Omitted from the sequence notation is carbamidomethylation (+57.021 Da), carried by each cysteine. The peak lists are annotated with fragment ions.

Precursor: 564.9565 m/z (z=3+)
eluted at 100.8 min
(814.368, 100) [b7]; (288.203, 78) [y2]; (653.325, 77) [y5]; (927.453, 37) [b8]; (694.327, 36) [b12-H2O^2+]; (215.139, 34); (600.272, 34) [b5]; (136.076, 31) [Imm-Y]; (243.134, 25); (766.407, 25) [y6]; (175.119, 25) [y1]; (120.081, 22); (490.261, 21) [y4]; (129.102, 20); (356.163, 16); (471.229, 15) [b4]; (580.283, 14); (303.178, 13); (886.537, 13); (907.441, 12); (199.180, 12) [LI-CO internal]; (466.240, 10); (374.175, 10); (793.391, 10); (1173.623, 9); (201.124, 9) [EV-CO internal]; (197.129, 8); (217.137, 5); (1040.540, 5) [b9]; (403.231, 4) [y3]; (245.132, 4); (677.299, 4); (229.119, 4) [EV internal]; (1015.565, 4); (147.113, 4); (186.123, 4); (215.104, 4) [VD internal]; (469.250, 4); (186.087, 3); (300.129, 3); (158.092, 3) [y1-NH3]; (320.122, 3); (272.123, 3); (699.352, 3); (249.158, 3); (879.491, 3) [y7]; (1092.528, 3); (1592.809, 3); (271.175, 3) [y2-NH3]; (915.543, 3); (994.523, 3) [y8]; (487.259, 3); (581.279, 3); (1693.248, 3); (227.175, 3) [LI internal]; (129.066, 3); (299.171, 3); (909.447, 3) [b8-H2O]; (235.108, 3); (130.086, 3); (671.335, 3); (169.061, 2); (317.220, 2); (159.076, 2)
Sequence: RQADEVDLIYSDLR
Probability correct: 0.99
Chemical formula: C72H117N21O26 | Monoisotopic mass: 1691.8479 Da | Matched intensity: 64% | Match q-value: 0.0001 | Stretches of unproven order: R1-D4

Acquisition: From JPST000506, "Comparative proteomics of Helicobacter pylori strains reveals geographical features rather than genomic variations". Digest: trypsin.